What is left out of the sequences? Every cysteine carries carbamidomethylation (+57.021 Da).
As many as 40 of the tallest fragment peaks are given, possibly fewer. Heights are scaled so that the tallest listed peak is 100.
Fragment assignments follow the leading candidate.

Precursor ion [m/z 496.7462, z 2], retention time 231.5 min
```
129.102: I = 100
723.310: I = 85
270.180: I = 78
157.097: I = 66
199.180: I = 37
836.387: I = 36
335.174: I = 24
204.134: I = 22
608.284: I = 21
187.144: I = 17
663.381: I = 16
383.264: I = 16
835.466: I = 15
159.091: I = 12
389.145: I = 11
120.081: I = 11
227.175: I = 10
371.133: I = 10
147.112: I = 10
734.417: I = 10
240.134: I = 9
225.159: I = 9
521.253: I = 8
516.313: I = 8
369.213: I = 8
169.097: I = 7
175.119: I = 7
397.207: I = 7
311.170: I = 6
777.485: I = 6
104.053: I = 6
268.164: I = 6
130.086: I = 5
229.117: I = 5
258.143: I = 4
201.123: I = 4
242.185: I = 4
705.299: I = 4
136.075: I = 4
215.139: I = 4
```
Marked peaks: {"y1": 147.112, "y2": 204.134, "y3": 335.174, "y4": 521.253, "y5": 608.284, "y6": 723.310, "y7": 836.387, "b1": 157.097, "b2": 270.180, "y1-NH3": 130.086, "y6-H2O": 705.299, "a1": 129.102, "a2": 242.185, "internal-ID-CO": 201.123, "internal-ID": 229.117, "internal-DSW-H2O": 371.133, "internal-DSW": 389.145, "imm M": 104.053, "imm W": 159.091}
Candidates:
- [Carbamyl]-LIDSWMGK (high, 99%)
Chemical formula: C44H69N11O13S | Monoisotopic mass: 991.4797 Da | Precursor error: -1.9 ppm | Bonds covered: 7 of 7 | Organism: Homo sapiens | Measured neutral mass: 991.478 Da

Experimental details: Sample origin: Homo sapiens. Experimental condition: material: cell line; strain: 59M. The proteins had been digested by trypsin. Fragmented using HCD.